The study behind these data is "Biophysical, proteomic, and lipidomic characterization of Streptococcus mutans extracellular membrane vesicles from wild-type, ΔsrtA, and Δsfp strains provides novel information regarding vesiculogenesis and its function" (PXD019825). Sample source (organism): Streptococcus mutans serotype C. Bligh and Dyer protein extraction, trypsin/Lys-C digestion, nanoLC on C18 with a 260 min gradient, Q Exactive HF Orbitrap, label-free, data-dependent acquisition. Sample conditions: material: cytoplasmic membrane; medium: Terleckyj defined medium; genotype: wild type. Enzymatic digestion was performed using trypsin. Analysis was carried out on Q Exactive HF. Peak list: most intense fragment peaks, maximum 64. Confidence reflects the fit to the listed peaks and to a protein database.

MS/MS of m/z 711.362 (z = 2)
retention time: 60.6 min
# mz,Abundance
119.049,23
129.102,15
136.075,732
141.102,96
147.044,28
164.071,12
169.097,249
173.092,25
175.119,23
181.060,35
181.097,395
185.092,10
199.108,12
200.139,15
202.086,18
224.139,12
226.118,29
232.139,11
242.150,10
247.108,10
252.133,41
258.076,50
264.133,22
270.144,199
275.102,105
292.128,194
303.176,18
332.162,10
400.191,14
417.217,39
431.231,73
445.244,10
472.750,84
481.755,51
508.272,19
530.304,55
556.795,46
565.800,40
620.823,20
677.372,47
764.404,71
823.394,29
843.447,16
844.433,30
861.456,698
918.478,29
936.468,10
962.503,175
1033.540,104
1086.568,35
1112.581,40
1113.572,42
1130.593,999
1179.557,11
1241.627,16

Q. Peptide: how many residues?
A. A total of 13 residues.

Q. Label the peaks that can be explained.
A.
mz,ion
175.119,y1 +R
232.139,y2 +G
303.176,y3 +A
417.217,y4 +N
530.304,y5 +L
677.372,y6 +F
764.404,y7 +S
861.456,y8 +P
431.231,y8^2
962.503,y9 +T
481.755,y9^2
1033.540,y10 +A
1130.593,y11 +P
565.800,y11^2
292.128,b2 +YQ
400.191,y4-17
843.447,y8-18
844.433,y8-17
472.750,y9-18^2
508.272,y10-18^2
1112.581,y11-18
1113.572,y11-17
556.795,y11-18^2
1241.627,y12-17
620.823,y12-18^2
275.102,b2-17
264.133,a2
141.102,int PA-28
169.097,int PA
173.092,int AT
181.097,int TP-18
185.092,int PS
199.108,int TP
226.118,int QP
252.133,int PAT-18
270.144,int PAT
332.162,int PSF
445.244,int PSFL
136.075,imm(Y)

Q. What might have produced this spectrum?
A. YQPATPSFLNAGR, probability 0.99

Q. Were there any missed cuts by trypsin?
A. No missed sites.

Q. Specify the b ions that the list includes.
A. b2.

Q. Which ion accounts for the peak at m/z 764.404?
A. That's y7 at m/z 764.404, in other words the last 7 residues (SFLNAGR), charge 1+.